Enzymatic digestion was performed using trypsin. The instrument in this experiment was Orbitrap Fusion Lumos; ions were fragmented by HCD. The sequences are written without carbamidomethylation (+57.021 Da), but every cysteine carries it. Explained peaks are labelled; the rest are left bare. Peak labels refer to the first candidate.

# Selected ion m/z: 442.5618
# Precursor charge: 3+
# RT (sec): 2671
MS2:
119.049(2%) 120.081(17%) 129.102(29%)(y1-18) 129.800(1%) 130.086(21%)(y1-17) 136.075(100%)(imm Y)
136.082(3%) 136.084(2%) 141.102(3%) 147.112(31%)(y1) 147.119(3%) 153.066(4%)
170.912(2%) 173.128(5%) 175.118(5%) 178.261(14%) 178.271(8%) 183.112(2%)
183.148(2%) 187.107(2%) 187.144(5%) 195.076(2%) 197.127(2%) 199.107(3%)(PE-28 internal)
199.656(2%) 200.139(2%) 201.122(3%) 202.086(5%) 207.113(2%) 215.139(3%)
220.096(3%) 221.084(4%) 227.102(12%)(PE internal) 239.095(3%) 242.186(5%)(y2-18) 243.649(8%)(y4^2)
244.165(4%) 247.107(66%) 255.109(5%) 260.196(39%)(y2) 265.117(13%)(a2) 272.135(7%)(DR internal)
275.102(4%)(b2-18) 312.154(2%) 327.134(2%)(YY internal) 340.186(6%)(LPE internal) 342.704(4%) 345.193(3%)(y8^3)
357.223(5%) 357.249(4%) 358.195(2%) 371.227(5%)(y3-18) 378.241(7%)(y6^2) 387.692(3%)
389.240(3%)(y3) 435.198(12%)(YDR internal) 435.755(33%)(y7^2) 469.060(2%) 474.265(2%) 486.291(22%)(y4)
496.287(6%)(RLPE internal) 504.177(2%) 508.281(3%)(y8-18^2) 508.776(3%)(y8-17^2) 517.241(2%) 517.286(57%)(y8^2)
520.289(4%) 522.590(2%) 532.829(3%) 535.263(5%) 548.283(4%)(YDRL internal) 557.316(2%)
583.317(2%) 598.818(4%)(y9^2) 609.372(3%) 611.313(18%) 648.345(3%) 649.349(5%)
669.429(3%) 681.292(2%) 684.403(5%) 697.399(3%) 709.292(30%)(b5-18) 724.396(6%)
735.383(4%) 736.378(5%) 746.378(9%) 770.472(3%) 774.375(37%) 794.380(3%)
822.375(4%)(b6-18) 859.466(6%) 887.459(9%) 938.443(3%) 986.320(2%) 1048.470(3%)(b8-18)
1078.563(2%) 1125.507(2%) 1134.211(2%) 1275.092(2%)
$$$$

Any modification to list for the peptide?
No modifications to list.

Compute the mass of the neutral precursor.
Multiplying (m/z − 1.00728) by 3 gives a neutral mass of 1324.664 Da.

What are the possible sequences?
EYYDRLPELK 0.99